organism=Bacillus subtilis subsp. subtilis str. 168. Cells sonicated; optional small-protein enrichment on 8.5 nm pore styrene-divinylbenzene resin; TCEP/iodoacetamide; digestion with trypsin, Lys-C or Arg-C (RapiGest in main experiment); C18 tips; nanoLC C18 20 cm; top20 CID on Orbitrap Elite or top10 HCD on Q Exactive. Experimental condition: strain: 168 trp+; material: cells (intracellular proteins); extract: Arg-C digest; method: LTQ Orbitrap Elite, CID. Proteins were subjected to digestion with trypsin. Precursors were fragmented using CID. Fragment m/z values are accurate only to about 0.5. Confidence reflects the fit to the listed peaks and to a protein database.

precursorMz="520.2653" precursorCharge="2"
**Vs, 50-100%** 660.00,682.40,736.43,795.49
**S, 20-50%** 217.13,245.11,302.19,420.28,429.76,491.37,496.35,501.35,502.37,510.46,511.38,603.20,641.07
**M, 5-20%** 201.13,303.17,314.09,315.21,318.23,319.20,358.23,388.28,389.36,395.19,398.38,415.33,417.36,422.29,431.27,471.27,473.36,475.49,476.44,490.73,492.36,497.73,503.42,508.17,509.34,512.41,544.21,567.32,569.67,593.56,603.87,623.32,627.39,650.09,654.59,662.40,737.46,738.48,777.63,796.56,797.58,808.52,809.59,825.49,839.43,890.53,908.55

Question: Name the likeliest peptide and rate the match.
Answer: {"MLIDATYGR": "confident, 99%"}

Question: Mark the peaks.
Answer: y7 (795.49) | y6 (682.40) | b2 (245.11) | a2 (217.13) | y4 (496.35) | y5 (567.32) | y7 13C (796.56) | y3 (395.19) | b4 (473.36) | b3 (358.23) | y7^2+ (398.38) | y8 (908.55) | b5 (544.21) | b7 (808.52) | y8-H2O (890.53) | b6-H2O (627.39)

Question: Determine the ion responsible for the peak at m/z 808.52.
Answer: m/z 808.52 is assigned as b7, that is, the first 7 residues (MLIDATY), charge 1+.

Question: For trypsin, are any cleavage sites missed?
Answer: No missed sites.

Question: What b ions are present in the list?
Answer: b2, b3, b4, b5 and b7.